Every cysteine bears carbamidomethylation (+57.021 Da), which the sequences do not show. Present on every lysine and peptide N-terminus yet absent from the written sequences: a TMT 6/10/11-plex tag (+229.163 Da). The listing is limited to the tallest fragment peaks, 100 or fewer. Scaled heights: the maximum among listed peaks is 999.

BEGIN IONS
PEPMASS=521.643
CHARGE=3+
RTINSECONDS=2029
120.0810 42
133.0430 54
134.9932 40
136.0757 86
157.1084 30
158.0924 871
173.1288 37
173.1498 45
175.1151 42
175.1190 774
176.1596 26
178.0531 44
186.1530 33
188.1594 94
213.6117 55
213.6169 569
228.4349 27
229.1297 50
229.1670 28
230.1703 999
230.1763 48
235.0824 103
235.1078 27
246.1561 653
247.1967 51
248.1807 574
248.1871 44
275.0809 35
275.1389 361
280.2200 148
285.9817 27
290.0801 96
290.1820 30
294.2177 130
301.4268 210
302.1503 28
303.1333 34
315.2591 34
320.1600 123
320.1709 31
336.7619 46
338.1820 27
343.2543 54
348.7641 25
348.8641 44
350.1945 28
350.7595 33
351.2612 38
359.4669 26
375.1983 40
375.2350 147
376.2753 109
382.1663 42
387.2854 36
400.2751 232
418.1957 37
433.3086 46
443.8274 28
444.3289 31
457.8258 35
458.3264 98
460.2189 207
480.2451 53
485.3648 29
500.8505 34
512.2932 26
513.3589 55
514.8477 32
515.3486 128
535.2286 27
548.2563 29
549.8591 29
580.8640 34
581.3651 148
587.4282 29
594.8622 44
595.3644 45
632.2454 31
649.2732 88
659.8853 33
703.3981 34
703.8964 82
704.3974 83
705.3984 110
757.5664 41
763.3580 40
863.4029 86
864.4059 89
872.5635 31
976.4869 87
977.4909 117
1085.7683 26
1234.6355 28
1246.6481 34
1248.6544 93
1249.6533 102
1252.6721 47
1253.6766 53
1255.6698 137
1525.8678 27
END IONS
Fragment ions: immonium C(cam) (133.0430); y1-H2O (157.1084); y1-NH3 (158.0924); y1 (175.1190); y2-NH3 (229.1297); intact tag (230.1703); y2 (246.1561); b1^2 (294.2177); b2^2 (350.7595); y3 (375.1983); b4^2 (457.8258); b5^2 (514.8477); y4 (535.2286); b1 (587.4282); b6^2 (594.8622); b6^2+i (595.3644); y5-NH3 (632.2454); y5 (649.2732); y7 (863.4029); y7+i (864.4059); y8 (976.4869)
Peptide candidates:
  KITLNCEAR (99%)
Modifications: only the fixed ones | Monoisotopic mass: 1561.9016 Da | Intensity explained: 41% | Bond coverage: 7 of 8 | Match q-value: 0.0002 | Protein match: Contactin-3 (Cntn3, Q07409) | Protein's organism: Mus musculus | Neutral mass: 1561.907 Da

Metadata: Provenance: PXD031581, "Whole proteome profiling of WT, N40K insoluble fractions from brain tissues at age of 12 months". The sample comes from Mus musculus. Sample conditions: run type: fraction series; material: hippocampus; time: 12 months of age; extract: RIPA-insoluble fraction (8 M urea, 2% SDS); tmt mix: wild type and N40K transgenic; fraction: 25. Peptides were produced with trypsin as the protease. Fragmentation by HCD; spectra measured on Q Exactive HF.